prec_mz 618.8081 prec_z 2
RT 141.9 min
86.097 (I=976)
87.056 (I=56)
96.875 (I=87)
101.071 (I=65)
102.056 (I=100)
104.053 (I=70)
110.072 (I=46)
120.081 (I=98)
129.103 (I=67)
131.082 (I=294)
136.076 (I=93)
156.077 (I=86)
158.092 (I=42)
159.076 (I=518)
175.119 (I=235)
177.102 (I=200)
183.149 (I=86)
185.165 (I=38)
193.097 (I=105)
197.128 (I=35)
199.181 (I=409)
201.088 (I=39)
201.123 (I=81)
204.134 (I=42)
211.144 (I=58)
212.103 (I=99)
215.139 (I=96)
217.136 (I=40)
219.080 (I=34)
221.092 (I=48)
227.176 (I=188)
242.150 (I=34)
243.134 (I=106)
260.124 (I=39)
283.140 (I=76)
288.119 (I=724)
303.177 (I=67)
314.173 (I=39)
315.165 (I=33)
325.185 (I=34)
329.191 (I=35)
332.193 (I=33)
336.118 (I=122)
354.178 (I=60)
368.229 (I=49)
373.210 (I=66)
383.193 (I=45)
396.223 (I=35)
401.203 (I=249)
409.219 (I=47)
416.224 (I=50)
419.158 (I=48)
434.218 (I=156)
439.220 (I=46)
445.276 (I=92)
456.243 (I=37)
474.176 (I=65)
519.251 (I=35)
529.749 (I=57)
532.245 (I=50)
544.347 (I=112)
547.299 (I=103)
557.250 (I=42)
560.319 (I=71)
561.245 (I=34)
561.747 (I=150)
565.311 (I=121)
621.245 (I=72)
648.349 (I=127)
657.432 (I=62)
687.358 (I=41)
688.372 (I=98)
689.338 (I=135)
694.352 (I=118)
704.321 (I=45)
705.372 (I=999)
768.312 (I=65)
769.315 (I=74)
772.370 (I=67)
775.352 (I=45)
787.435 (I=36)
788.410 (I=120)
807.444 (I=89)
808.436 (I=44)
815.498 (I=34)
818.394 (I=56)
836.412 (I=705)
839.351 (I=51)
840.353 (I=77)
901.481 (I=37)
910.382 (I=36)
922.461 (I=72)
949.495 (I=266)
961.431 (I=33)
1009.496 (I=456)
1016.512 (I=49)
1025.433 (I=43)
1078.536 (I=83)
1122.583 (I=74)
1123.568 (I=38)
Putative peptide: SAELMGTLMQR
Probability: 0.99
Mass error: +1.1 ppm; Explained intensity: 54%; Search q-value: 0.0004
What each peak is: immonium L/I at 86.10 | immonium Q at 101.07 | immonium E at 102.06 | immonium M at 104.05 | a2 at 131.08 | y1-NH3 at 158.09 | b2 at 159.08 | y1 at 175.12 | TL-H2O internal at 197.13 | AE internal at 201.09 | TL internal at 215.14 | EL internal at 243.13 | a3 at 260.12 | b3 at 288.12 | y2 at 303.18 | AEL internal at 314.17 | a4 at 373.21 | b4-H2O at 383.19 | b4 at 401.20 | y3 at 434.22 | b5 at 532.25 | y4 at 547.30 | y5 at 648.35 | y6-H2O at 687.36 | y6 at 705.37 | y7-H2O at 818.39 | y7 at 836.41 | y8 at 949.50 | y9 at 1078.54

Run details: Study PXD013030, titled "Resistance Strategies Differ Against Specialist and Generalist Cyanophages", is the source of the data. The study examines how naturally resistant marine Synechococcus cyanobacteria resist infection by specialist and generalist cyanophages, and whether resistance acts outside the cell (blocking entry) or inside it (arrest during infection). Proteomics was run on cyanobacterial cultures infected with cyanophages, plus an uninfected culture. The sample: organism: Synechococcus; treatment: cyanophage infection. Proteolysis: trypsin. The mass spectrometer used was Q Exactive, with HCD as the fragmentation method.